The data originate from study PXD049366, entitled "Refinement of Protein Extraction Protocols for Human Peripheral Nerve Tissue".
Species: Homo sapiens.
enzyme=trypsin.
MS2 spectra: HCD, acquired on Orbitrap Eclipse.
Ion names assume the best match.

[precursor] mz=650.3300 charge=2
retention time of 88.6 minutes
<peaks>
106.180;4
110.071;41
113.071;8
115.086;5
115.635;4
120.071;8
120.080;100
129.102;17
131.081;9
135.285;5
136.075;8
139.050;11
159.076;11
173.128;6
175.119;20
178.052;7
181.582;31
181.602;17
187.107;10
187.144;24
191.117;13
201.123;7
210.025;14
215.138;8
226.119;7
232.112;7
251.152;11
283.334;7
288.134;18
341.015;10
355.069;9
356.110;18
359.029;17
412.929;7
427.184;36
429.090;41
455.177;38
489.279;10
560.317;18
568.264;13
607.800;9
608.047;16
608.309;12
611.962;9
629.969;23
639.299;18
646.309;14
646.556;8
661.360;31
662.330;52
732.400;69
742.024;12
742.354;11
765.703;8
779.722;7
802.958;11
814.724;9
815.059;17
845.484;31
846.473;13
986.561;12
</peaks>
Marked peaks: {"175.119": "y1", "356.110": "b3", "427.184": "a4", "455.177": "b4", "489.279": "y4", "560.317": "y5", "568.264": "b5", "639.299": "b6", "661.360": "y6", "732.400": "y7", "845.484": "y8"}
Proposed peptides:
1. (-17.03)-QEDVIATANLSR | 0.99
Mods: cyclisation to pyroglutamate on the N-terminus
Precursor error: -0.9 ppm
Intensity explained: 29%
Cleavages seen: 7 of 11
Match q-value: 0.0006
Measured neutral mass: 1298.645 Da
Residues the ladder does not order: Q1-D3, N9-S11